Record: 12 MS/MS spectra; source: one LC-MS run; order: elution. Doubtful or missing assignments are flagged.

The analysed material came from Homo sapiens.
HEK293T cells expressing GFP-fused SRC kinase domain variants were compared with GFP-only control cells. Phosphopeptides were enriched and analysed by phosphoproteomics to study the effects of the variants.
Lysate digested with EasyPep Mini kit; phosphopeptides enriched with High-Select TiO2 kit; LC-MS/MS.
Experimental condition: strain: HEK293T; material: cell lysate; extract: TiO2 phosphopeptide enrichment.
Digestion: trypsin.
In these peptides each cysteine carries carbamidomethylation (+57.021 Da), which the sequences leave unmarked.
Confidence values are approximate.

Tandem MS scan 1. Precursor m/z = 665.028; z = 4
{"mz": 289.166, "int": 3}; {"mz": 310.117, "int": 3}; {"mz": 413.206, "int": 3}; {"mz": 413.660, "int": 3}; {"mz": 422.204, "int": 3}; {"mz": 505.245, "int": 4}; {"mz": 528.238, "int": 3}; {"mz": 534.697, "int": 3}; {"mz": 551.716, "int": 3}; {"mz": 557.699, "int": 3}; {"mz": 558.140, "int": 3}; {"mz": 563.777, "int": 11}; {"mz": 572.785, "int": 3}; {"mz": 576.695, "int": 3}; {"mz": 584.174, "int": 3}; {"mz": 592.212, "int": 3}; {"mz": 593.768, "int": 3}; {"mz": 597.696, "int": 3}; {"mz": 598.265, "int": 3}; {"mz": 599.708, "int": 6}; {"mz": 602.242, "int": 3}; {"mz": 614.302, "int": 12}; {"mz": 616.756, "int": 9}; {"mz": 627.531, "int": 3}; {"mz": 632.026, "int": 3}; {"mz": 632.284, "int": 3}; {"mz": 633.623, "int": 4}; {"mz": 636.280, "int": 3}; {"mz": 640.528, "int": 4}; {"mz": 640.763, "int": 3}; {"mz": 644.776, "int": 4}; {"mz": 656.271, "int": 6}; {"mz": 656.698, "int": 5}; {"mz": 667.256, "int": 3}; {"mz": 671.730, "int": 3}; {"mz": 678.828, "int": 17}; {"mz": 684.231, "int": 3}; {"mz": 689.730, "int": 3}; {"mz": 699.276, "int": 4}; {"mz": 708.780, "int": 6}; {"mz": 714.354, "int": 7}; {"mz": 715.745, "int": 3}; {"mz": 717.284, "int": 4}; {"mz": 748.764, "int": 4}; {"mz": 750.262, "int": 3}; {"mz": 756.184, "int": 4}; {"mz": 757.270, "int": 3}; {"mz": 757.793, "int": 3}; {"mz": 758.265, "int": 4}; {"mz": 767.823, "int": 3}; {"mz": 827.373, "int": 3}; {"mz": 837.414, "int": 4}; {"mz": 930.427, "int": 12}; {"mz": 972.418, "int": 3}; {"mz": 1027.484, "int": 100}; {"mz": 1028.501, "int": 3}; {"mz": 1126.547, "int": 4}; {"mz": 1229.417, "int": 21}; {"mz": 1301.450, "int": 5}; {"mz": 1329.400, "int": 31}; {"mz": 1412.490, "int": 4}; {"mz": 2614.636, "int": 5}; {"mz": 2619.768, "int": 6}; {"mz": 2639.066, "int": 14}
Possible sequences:
1. GNTES[Phospho]KTDGDDTETVPSEQSHASGK	weak
2. GNTESKT[Phospho]DGDDTETVPSEQSHASGK	very weak
3. GNT[Phospho]ESKTDGDDTETVPSEQSHASGK	very weak
The fragments leave the site open.
Observed mass: 2656.083 Da
Ions assigned under the best match:
413.206 int. VPSE
422.204 y8++
505.245 y10-H2O++
551.716 b11-H3PO4++
563.777 y11++
602.242 b12-H3PO4++
614.302 y12++
640.528 p-H3PO4++++
678.828 y13++
714.354 y7
715.745 b13++
717.284 b14-H3PO4++
757.270 b14-H2O++
930.427 y9
972.418 y19-NH3++
1027.484 y10
1126.547 y11
1301.450 b12
1412.490 b13-H2O

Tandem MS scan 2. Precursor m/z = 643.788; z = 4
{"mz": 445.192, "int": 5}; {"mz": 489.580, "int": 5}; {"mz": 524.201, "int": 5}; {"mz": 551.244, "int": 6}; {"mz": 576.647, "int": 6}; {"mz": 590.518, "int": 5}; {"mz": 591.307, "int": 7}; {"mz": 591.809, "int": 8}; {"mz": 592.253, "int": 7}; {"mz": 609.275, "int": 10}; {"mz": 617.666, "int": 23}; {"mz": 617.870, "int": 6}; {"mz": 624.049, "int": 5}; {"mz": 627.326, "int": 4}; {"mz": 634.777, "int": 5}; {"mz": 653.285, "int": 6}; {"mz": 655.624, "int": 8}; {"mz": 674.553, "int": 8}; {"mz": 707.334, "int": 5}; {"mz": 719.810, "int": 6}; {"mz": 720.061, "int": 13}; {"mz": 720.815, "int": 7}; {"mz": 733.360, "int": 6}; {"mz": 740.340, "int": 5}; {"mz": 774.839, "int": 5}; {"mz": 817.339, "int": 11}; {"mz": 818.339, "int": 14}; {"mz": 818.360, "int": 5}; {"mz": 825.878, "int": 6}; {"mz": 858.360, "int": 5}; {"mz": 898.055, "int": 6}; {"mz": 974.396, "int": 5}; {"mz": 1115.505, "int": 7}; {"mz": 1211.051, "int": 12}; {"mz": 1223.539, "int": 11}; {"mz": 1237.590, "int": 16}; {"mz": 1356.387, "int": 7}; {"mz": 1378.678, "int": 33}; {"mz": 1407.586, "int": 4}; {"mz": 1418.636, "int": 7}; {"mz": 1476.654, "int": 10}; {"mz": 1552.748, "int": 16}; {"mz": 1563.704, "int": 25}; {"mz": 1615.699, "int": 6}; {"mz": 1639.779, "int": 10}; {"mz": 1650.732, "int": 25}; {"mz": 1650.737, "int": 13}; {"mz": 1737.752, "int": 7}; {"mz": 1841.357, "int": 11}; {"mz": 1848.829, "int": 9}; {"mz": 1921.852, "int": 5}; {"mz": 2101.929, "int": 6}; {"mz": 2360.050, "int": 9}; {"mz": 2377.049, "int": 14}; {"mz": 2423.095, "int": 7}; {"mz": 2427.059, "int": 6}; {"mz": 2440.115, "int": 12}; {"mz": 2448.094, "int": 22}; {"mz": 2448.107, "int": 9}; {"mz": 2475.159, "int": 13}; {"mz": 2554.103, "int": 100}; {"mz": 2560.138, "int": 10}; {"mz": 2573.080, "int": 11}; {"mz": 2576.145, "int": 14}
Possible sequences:
1. QQQHSPESSSGS[Phospho]ADVHSVSERPR	weak
2. QQQHSPESSS[Phospho]GSADVHSVSERPR	very weak
The fragments leave the site open.
Observed mass: 2571.123 Da
Ions assigned under the best match:
591.307 y10++
591.809 y10++ isotope
592.253 b5-NH3
609.275 b5
627.326 y5-NH3
733.360 y14-H3PO4++
817.339 y15-NH3++
818.339 b7-NH3
825.878 y15++
1378.678 y13-H3PO4
1476.654 y13
1552.748 y15-H3PO4
1563.704 y14
1639.779 y16-H3PO4
1650.732 y15
1737.752 y16
2427.059 y22-NH3

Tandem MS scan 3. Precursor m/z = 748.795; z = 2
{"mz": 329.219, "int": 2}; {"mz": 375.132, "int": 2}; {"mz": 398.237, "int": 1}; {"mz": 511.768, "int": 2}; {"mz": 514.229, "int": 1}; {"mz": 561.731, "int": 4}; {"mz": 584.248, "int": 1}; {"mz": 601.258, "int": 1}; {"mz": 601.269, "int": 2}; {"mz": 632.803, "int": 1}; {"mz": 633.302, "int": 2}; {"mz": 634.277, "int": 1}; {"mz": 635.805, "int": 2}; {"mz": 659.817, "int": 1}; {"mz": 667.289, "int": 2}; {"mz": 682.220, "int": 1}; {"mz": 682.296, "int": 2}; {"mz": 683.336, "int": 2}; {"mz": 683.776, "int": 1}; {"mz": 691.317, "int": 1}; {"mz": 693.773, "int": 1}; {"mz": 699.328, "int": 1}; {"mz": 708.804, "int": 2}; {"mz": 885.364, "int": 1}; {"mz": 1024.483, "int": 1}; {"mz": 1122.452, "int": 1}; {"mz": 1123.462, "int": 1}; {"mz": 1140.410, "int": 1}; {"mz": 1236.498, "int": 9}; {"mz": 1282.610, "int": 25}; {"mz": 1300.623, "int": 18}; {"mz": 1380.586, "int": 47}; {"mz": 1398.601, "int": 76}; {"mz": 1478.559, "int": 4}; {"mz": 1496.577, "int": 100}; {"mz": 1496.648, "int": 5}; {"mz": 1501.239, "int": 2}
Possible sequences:
1. MENPKES[Phospho]SSS[Phospho]LK	moderate
2. MENPKES[Phospho]SS[Phospho]SLK	very weak
3. MENPKESS[Phospho]SS[Phospho]LK	very weak
The fragments leave the site open.
Observed mass: 1495.575 Da
Ions assigned under the best match:
329.219 y3-H3PO4
375.132 b3
514.229 y4
561.731 y9++
601.258 y5
634.277 y11-H3PO4++
885.364 b8-H3PO4
1024.483 y9-H3PO4
1122.452 y9
1123.462 y9 isotope
1236.498 y10
1496.577 p

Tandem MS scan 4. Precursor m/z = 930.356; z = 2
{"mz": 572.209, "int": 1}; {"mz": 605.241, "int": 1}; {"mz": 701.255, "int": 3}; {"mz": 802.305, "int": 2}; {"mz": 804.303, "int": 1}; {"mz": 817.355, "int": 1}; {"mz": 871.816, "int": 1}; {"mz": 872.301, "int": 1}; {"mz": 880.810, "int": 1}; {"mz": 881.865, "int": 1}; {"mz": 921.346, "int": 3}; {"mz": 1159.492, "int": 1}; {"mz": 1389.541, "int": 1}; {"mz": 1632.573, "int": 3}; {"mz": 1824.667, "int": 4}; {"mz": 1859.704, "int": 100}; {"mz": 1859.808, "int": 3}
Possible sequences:
1. VQY[Phospho]TETEPY[Phospho]HNYR	weak
2. VQY[Phospho]TETEPYHNY[Phospho]R	very weak
The fragments leave the site open.
Observed mass: 1858.697 Da
Ions assigned under the best match:
572.209 b4
701.255 b5
802.305 b6
871.816 y12-H2O++
872.301 y12-NH3++
880.810 y12++
921.346 p-H2O++
1389.541 y10
1632.573 y11
1859.704 p

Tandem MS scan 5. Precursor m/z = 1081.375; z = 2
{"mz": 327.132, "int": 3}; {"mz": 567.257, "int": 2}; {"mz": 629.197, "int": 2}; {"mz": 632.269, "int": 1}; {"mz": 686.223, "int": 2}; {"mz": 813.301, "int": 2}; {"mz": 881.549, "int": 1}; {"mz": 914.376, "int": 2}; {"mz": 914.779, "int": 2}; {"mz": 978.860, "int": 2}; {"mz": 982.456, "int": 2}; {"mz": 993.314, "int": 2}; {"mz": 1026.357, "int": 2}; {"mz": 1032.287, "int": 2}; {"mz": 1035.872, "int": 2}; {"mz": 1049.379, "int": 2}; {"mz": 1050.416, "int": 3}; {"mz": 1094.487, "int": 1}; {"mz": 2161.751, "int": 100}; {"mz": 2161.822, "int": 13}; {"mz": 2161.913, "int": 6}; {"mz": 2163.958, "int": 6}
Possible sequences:
1. GGHM[Oxidation]DDGGY[Phospho]SM[Oxidation]NFNMSSSR	very weak
2. GGHM[Oxidation]DDGGYS[Phospho]M[Oxidation]NFNMSSSR	very weak
The fragments leave the site open.
Observed mass: 2160.735 Da
Ions assigned under the best match:
567.257 y5
629.197 b6
686.223 b7
1049.379 p-CH4SO++
2161.751 p

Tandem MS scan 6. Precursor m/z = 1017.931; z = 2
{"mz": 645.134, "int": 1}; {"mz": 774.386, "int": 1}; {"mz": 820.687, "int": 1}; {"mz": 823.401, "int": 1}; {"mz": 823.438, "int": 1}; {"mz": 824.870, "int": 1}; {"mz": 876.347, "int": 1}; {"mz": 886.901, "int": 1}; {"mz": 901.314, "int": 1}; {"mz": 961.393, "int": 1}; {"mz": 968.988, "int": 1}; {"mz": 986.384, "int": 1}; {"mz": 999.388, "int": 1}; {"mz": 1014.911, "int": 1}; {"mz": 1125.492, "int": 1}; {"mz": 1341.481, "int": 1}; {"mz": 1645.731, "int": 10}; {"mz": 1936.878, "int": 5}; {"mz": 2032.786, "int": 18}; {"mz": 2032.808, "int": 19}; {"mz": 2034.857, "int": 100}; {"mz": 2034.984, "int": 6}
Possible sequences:
1. [Gln->pyro-Glu]-QYDPPAESQQSES[Phospho]PPRR	weak
2. [Gln->pyro-Glu]-QYDPPAESQQS[Phospho]ESPPRR	very weak
The fragments leave the site open.
Observed mass: 2033.847 Da
Ions assigned under the best match:
774.386 y14-H3PO4++
999.388 b9
1645.731 y14
2034.857 p

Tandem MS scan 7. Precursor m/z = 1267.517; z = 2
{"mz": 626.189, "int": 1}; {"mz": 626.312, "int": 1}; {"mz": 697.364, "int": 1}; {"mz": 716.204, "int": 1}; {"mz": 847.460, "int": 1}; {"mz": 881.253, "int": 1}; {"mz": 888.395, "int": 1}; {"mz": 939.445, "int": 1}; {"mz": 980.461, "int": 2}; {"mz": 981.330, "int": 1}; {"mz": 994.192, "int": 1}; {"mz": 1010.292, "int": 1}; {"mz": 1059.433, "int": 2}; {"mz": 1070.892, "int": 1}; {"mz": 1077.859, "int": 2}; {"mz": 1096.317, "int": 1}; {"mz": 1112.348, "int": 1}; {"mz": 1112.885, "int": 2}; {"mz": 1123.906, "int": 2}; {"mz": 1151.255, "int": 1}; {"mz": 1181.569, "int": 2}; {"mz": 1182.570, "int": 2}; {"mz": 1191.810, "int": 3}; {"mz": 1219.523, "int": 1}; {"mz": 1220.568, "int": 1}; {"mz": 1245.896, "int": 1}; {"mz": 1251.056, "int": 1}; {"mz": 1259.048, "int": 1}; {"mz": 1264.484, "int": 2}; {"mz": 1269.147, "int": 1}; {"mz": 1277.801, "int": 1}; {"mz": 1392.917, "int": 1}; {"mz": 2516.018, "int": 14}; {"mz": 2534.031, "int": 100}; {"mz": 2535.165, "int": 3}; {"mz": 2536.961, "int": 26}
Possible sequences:
1. QSYCNY[Phospho]NTGGQLEGNAATSYQK	very weak
2. QSY[Phospho]CNYNTGGQLEGNAATSYQK	very weak
3. QS[Phospho]YCNYNTGGQLEGNAATSYQK	very weak
The fragments leave the site open.
Observed mass: 2533.019 Da
Ions assigned under the best match:
626.312 y5
697.364 y6
939.445 y9
1010.292 b7
1181.569 y11
1182.570 y11 isotope

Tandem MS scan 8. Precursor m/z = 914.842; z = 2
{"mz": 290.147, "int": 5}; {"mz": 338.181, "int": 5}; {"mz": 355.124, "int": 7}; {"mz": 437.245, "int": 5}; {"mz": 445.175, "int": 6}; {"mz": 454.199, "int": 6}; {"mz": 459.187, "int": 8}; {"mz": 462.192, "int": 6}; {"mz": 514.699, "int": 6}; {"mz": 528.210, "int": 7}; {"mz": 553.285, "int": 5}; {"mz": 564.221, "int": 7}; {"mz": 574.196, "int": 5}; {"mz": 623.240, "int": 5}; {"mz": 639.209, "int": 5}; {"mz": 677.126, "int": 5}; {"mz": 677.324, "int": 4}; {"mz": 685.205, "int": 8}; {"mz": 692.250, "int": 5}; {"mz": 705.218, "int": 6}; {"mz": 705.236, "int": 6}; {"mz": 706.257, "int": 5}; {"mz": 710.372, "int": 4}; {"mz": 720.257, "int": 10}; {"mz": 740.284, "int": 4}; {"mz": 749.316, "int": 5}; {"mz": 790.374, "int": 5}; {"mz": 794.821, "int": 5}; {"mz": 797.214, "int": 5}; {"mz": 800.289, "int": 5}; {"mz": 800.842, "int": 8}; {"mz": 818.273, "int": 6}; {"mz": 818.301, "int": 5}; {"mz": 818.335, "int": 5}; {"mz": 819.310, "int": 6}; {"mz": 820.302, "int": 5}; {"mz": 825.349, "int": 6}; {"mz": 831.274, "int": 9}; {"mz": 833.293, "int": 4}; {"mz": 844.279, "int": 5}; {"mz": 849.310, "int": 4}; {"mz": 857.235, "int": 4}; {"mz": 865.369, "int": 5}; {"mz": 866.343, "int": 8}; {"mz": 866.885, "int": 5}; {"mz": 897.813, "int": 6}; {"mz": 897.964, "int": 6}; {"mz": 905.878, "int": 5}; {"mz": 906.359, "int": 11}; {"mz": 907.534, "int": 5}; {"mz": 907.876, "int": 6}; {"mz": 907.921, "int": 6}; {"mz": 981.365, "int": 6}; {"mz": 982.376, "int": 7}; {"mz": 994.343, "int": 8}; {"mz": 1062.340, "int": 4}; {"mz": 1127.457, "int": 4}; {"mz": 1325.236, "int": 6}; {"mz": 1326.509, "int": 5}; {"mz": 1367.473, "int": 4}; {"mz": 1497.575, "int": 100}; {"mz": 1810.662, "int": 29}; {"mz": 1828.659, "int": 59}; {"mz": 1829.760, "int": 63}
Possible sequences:
1. QMDESEQYLY[Phospho]GDDR	strong
Modified residues: phosphorylation on Y10
Molecular formula: C72H106N19O33PS
Observed mass: 1827.669 Da
Ions assigned:
290.147 y2
462.192 y4
705.218 y5
800.289 y6-H2O
818.301 y6
819.310 y6 isotope
831.274 b7-NH3
981.365 y7
982.376 y7 isotope
994.343 b8-NH3
1367.473 b10
1828.659 p

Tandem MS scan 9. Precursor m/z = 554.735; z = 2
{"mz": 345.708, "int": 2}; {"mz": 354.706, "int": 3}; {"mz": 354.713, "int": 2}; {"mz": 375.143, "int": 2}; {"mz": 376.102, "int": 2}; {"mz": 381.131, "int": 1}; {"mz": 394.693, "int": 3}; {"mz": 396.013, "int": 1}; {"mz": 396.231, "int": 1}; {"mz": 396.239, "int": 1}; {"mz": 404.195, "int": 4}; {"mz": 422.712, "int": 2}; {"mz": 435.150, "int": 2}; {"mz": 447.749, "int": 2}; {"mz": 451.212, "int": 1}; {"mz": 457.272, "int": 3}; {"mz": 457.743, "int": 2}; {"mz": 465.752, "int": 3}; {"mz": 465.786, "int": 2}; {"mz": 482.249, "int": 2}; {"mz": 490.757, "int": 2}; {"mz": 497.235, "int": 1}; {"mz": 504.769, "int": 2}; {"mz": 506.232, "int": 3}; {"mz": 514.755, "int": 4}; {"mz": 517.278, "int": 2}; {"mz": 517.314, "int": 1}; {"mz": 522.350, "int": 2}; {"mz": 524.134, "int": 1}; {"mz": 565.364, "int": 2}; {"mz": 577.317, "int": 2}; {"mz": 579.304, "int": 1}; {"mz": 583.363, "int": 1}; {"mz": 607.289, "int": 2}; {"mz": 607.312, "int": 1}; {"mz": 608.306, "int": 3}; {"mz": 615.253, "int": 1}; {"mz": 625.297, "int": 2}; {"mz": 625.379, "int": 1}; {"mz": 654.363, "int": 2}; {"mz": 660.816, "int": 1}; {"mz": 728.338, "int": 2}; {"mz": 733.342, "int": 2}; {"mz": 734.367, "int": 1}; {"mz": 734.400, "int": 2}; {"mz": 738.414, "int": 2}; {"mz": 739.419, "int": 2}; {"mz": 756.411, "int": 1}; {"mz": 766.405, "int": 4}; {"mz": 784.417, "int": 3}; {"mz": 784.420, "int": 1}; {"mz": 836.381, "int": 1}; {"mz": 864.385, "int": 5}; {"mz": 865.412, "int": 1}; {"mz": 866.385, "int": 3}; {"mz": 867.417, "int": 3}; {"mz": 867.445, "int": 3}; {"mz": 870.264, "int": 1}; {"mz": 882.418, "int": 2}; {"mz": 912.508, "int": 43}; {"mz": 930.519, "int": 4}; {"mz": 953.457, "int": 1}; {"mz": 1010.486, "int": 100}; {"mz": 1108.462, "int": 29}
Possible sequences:
1. RGS[Phospho]LLGS[Phospho]MK	strong
Modified residues: phosphorylation on S3 and phosphorylation on S7
Molecular formula: C39H75N13O18P2S
Observed mass: 1107.455 Da
Ions assigned:
381.131 b3
396.239 b4-H3PO4
404.195 y4-H3PO4
517.278 y5-H3PO4
579.304 a5
607.289 b5
615.253 y5
728.338 y6
733.342 b7-H3PO4
864.385 b8-H3PO4
1108.462 p

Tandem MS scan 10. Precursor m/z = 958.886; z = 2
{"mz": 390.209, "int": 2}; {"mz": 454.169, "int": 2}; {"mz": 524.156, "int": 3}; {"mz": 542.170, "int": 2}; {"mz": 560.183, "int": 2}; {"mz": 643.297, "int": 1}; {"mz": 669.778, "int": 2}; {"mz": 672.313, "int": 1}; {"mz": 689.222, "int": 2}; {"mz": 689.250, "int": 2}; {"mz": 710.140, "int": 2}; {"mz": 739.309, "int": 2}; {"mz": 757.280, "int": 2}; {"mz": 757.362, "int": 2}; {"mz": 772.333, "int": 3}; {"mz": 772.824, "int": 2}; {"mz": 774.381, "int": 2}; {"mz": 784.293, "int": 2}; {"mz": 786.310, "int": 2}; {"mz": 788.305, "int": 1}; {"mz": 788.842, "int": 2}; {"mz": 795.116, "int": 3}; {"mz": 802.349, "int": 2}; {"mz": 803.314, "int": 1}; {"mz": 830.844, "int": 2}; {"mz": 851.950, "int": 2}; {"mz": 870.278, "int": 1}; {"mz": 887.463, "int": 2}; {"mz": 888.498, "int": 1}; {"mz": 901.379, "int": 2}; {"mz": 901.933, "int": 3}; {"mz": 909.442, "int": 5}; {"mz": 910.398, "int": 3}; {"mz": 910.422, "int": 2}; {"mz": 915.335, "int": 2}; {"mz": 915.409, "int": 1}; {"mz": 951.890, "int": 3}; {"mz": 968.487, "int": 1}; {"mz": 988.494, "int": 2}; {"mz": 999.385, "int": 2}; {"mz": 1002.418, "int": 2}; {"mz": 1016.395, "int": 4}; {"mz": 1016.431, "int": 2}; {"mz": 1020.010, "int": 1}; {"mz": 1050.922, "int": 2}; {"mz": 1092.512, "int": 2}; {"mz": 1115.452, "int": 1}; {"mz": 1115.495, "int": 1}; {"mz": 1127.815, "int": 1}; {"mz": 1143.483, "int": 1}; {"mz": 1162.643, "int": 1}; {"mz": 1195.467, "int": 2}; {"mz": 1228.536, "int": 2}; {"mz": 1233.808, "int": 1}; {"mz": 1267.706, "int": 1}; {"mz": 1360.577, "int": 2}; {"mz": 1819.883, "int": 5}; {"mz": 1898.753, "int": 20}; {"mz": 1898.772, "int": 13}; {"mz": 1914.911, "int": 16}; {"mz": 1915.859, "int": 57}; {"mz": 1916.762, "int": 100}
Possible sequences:
1. EEDGEEIVTY[Phospho]DHLCK	strong
Modified residues: phosphorylation on Y10
Molecular formula: C77H118N19O34PS
Observed mass: 1915.757 Da
Ions assigned:
542.170 b5-H2O
560.183 b5
672.313 y5
689.222 b6
772.333 y12++
784.293 b7-H2O
901.379 b8
915.335 y6
1002.418 b9
1016.395 y7
1115.452 y8
1228.536 y9
1916.762 p

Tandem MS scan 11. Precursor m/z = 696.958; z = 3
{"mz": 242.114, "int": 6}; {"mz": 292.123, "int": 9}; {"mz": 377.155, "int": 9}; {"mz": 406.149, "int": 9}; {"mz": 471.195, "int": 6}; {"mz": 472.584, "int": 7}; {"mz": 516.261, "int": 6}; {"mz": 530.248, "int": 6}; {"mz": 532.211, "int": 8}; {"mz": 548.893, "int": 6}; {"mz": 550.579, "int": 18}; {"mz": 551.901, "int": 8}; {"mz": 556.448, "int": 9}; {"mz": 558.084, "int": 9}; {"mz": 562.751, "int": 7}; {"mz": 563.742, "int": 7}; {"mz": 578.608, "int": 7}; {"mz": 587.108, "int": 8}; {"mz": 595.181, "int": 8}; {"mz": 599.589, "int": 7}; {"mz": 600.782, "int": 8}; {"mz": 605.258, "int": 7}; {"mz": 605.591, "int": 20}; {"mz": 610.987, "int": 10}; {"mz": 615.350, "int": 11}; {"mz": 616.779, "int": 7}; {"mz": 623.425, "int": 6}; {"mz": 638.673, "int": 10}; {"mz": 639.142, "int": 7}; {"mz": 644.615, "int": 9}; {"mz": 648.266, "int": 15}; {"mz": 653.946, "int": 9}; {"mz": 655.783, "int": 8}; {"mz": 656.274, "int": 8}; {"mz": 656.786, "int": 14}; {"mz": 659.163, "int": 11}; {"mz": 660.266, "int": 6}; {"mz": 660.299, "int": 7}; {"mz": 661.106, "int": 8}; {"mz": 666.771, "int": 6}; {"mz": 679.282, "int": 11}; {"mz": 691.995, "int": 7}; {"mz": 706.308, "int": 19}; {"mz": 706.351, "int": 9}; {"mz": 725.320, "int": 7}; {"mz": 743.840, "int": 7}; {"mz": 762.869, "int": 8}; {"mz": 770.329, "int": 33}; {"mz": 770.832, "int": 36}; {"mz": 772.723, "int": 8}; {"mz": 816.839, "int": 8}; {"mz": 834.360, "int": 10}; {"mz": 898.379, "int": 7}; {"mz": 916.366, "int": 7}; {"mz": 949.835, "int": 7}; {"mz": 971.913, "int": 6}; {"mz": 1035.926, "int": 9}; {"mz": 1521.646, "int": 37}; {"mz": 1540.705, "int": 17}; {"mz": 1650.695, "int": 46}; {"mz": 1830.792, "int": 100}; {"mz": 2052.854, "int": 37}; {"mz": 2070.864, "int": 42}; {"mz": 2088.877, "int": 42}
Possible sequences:
1. EEYQQTWY[Phospho]HEGPNSLK	strong
Modified residues: phosphorylation on Y8
Molecular formula: C90H126N23O33P
Observed mass: 2087.852 Da
Ions assigned:
532.211 b4-H2O
562.751 y9++
615.350 y6
653.946 y15+++
655.783 y10++
660.266 b5-H2O
706.308 y11++
770.329 y12++
770.832 y12++ isotope
834.360 y13++
971.913 y15-NH3++
1521.646 y12-H2O
1650.695 y13-NH3
1830.792 y14
2088.877 p

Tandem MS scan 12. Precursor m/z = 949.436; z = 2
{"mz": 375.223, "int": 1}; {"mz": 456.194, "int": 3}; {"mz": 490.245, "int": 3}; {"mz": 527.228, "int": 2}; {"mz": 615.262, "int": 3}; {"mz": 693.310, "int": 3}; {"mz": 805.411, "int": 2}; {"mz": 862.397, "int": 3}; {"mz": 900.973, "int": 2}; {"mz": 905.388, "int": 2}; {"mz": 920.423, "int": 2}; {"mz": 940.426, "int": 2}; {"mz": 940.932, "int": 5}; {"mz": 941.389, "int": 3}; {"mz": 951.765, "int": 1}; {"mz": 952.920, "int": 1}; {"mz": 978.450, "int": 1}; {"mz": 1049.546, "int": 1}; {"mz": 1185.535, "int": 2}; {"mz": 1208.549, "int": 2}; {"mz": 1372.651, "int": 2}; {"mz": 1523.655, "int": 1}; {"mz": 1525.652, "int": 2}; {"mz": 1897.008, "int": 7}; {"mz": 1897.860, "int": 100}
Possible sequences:
1. IY[Phospho]VASVHQDLSDDDIK	strong
Modified residues: phosphorylation on Y2
Molecular formula: C79H125N20O32P
Observed mass: 1896.857 Da
Ions assigned:
375.223 y3
456.194 b3
490.245 y4
527.228 b4
920.423 y8
940.426 p-H2O++
940.932 p-NH3++
978.450 b8
1185.535 y10
1523.655 b13
1897.860 p